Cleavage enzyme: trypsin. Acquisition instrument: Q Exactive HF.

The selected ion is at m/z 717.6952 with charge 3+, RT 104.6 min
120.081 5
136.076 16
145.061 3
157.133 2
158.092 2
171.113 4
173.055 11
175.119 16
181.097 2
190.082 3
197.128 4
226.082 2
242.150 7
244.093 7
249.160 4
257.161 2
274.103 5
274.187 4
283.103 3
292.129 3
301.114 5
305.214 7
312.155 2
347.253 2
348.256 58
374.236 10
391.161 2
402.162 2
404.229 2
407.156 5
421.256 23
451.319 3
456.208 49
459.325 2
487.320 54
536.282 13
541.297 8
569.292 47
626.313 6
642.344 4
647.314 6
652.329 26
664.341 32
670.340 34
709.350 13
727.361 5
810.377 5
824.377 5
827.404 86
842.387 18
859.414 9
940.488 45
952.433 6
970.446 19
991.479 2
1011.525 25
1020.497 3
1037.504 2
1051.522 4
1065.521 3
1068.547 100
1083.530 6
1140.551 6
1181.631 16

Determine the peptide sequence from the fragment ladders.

Neutral precursor mass: 2150.064 Da, from m/z 717.6952 at charge 3+.

The y series is read from the C-terminus and starts from water plus a proton (19.018):
y1 175.119: +156.101 = R
y2 274.187: +99.068 = V
y3 421.256: +147.069 = F
y4 536.282: +115.026 = D
y5 664.341: +128.059 = Q
y6 827.404: +163.063 = Y
y7 940.488: +113.084 = L/I
y8 1011.525: +71.037 = A
y9 1068.547: +57.022 = G
y10 1181.631: +113.084 = L/I
Beyond the last y ion, up to the whole peptide (MH+): 969.44 = residues left unassigned

Stepping through the b ions from the N-terminus, beginning from a proton (1.007):
b1 456.208: +455.201 = C(+47.98) with the terminal +304.21
b2 569.292: +113.084 = L/I
b3 670.340: +101.048 = T
b4 727.361: +57.021 = G
b5 842.387: +115.026 = D
b6 970.446: +128.059 = Q
b7 1083.530: +113.084 = L/I
b8 1140.551: +57.021 = G

Match: [+304.2071]-C[+47.9847]ITGDQLGALYQDFVR, calculated mass 2150.064 Da. The ladders do not distinguish L from I.

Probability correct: 0.90
Labelled peaks: 175.119 y1, 274.187 y2, 421.256 y3, 536.282 y4, 664.341 y5, 827.404 y6, 940.488 y7, 1011.525 y8, 1068.547 y9, 1181.631 y10, 456.208 b1, 569.292 b2, 670.340 b3, 727.361 b4, 842.387 b5, 970.446 b6, 1083.530 b7, 1140.551 b8, 158.092 y1-NH3, 257.161 y2-NH3, 404.229 y3-NH3, 647.314 y5-NH3, 810.377 y6-NH3, 1051.522 y9-NH3, 652.329 b3-H2O, 709.350 b4-H2O, 824.377 b5-H2O, 952.433 b6-H2O, 1065.521 b7-H2O, 541.297 a2, 642.344 a3, 145.061 GD-CO internal, 171.113 LG internal, 173.055 GD internal, 242.150 QL internal, 244.093 DQ internal, 274.103 TGD internal, 292.129 YQ internal, 301.114 GDQ internal, 391.161 QDF internal, 402.162 TGDQ internal, 407.156 YQD internal, 120.081 imm F, 136.076 imm Y, 305.214 whole tag